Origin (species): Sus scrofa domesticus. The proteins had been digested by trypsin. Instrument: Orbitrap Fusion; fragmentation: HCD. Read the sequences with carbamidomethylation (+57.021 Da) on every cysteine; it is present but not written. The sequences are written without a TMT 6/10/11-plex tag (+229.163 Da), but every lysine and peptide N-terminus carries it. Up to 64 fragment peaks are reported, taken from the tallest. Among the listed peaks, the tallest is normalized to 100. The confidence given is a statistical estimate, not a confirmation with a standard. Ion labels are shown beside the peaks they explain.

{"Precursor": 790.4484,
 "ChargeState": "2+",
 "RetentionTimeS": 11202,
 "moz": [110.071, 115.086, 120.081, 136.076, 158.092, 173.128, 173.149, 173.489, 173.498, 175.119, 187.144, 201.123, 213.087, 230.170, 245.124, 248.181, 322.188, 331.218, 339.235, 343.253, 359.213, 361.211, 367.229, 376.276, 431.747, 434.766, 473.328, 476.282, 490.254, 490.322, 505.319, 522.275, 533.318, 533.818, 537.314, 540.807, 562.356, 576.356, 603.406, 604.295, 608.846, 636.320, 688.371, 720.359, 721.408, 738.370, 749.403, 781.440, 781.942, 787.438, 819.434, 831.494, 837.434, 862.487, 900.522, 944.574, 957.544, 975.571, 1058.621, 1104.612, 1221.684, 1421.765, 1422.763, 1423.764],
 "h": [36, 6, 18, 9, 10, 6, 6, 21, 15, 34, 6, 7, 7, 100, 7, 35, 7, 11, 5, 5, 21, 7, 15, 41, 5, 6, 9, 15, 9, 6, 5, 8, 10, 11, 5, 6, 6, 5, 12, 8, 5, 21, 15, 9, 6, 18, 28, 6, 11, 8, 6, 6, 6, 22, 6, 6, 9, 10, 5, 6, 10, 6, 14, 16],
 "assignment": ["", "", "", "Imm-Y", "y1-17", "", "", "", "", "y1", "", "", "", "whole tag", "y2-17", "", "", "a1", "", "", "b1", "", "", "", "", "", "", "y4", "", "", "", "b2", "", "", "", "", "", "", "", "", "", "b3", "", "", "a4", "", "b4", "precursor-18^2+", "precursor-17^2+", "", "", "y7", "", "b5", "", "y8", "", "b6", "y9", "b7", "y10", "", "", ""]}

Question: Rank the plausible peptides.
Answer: EYNILLETLSR, confident

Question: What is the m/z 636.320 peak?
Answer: The identity of the m/z 636.320 peak is b3: the first 3 residues (EYN), charge 1+.

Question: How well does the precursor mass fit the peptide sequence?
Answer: By calculation the m/z is 790.4483, which means an error of +0.1 ppm.

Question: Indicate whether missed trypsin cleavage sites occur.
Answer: None were missed.